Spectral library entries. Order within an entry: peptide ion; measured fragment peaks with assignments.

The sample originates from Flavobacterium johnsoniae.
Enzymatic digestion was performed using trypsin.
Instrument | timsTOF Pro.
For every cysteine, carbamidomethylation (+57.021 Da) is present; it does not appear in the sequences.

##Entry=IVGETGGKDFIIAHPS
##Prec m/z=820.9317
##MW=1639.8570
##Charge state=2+
[270.180,14] b3
[271.175,17]
[399.222,11] b4
[411.191,11] y4
[454.193,11]
[458.235,12]
[459.218,16]
[493.764,11]
[524.283,58] y5
[524.296,11]
[541.277,20]
[582.354,15]
[616.345,18]
[637.359,19] y6
[677.318,11]
[689.409,10]
[690.878,12]
[710.887,14] b14-H2O++
[714.858,27] y14++
[715.362,56]
[720.363,19]
[764.899,36]
[777.430,23]
[811.918,16] p-H2O++
[812.439,20]
[822.924,14]
[900.456,12]
[1111.551,11]
[1113.553,11]
[1118.589,19]
[1141.596,23] y11
[1226.613,10]
[1230.679,16] b12
[1243.665,11]
[1301.720,12] b13
[1438.773,136] b14
[1640.864,999] p
END
Assignment confidence: secure, 99%

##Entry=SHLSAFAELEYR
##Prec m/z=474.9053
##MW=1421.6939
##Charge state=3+
[215.235,78]
[223.117,46]
[243.013,49]
[259.596,148]
[268.164,86]
[296.129,132]
[309.164,80]
[321.150,35] y2-NH3
[326.670,101]
[338.180,538] b3
[349.186,62]
[377.185,112]
[380.702,105]
[403.228,86]
[407.200,100] b4-H2O
[409.219,80] int(HLSA)
[413.191,86] b8-H2O++
[415.212,69]
[419.203,55]
[425.216,177] b4
[449.214,117] y3-H2O
[450.196,31] y3-NH3
[450.240,49]
[457.245,57]
[467.224,143] y3
[468.225,345]
[468.236,121]
[469.256,77]
[478.236,253] b5-H2O
[496.252,165] b5
[510.269,58]
[527.259,85]
[531.234,63]
[550.285,62]
[563.273,65] y4-NH3
[580.307,579] y4
[589.007,53]
[598.287,150]
[601.272,55]
[615.324,62] a6
[616.342,71]
[625.303,108] b6-H2O
[629.311,80]
[642.336,71]
[643.319,445] b6
[650.166,109]
[687.365,88]
[691.347,286] y5-H2O
[696.345,55] b7-H2O
[700.425,51]
[709.347,999] y5
[713.392,46]
[714.360,112] b7
[715.365,158]
[719.203,58]
[745.379,54]
[746.365,100]
[753.169,57]
[764.370,38]
[766.341,70]
[780.387,395] y6
[843.409,50] b8
[847.466,59]
[1106.494,53]
END
Assignment confidence: secure, 98%

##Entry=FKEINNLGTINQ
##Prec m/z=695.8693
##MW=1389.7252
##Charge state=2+
[228.131,161]
[243.106,161] y2-H2O
[244.093,192] y2-NH3
[261.116,140] y2
[276.170,509] b2
[327.128,148]
[343.178,172]
[386.198,320]
[482.277,156]
[484.271,153]
[498.222,153]
[509.270,364] b9++
[514.265,140] y5-H2O
[518.324,145]
[519.305,150]
[528.289,175]
[530.803,249]
[533.773,216]
[534.298,241]
[538.301,183]
[543.317,172]
[543.815,238]
[551.806,172]
[557.788,140]
[560.308,181]
[584.312,178]
[586.362,186]
[597.310,170]
[602.317,148]
[615.347,214]
[631.351,156]
[633.335,175]
[639.310,167]
[654.339,293]
[687.357,153] p-NH3++
[688.861,224]
[697.865,334]
[698.398,172]
[714.387,161]
[729.355,307] b6-NH3
[746.379,586] b6
[763.363,142]
[779.283,140]
[785.413,189]
[816.477,153]
[842.441,279] b7-NH3
[856.465,159]
[858.510,192]
[859.470,999] b7
[889.490,140]
[901.497,145]
[916.491,241] b8
[972.519,252]
[982.511,140]
[990.555,309]
[999.532,192] b9-H2O
[1001.508,159]
[1017.525,200] b9
[1018.541,452]
[1095.609,189]
[1112.608,290] b10-H2O
[1130.611,895] b10
[1133.222,167]
[1244.666,569] b11
END
Assignment confidence: secure, 99%

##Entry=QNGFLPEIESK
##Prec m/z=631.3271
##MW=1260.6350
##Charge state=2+
[199.104,40]
[252.134,57]
[283.108,34] b3-NH3
[300.129,30] b3
[319.138,33] int(NGF)
[345.161,34]
[363.186,36] y3
[373.173,27]
[384.166,55]
[385.146,27]
[385.158,41]
[386.150,30]
[402.176,150]
[403.149,34]
[408.239,53]
[412.158,25]
[428.245,23]
[431.174,76]
[432.229,46]
[447.197,43] b4
[467.241,27]
[476.272,25] y4
[497.236,39]
[497.250,35]
[498.303,42]
[502.668,45]
[510.276,44] y9++
[531.212,52]
[534.249,26]
[542.269,32] b5-H2O
[543.253,150] b5-NH3
[566.306,34]
[573.739,46]
[579.237,45]
[581.766,40]
[587.751,66]
[587.766,31]
[597.779,32]
[606.316,68]
[610.271,28]
[612.585,25]
[613.310,42]
[613.777,43]
[614.295,36]
[616.373,26]
[622.276,29]
[684.342,24]
[702.364,999] y6
[702.392,27]
[742.300,35]
[751.331,36]
[755.295,28]
[769.368,36]
[815.451,376] y7
[822.445,55]
[837.268,32]
[840.382,33]
[854.441,26]
[869.410,28]
[962.512,28] y8
[1003.458,37]
[1019.547,129] y9
[1102.510,26]
[1243.633,648]
END
Assignment confidence: secure, 99%